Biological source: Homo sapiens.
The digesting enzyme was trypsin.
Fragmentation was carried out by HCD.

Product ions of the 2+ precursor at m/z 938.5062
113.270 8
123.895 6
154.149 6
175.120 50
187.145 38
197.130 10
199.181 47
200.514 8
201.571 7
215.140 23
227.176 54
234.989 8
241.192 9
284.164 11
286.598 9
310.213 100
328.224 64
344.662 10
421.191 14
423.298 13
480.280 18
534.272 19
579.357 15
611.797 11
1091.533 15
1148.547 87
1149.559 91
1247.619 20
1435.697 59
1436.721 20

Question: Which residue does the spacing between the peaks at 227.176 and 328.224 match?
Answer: The gap is 101.048, which matches threonine (T), residue mass 101.048.

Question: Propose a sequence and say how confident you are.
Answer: ILTISTVGGSHYLLMDR - near certain

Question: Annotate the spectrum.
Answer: 175.12 y(1) +R | 421.19 y(3) +MD | 534.27 y(4) +L | 1091.53 y(9) | 1148.55 y(10) +G | 1247.62 y(11) +V | 1435.70 y(13) +ST | 227.18 b(2) +IL | 328.22 b(3) +T | 310.21 b(3)-H2O | 423.30 b(4)-H2O | 199.18 a(2) | 187.15 internal-LT-CO | 197.13 internal-LT-H2O | 215.14 internal-LT | 1149.56 y(10)+i

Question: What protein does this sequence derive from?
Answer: UDP-glucuronosyltransferase 3A2 (UGT3A2, Q3SY77), residues 25 to 41.

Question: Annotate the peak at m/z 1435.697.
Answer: The annotation at m/z 1435.697 is y(13), which stands for the last 13 residues (STVGGSHYLLMDR), charge 1+.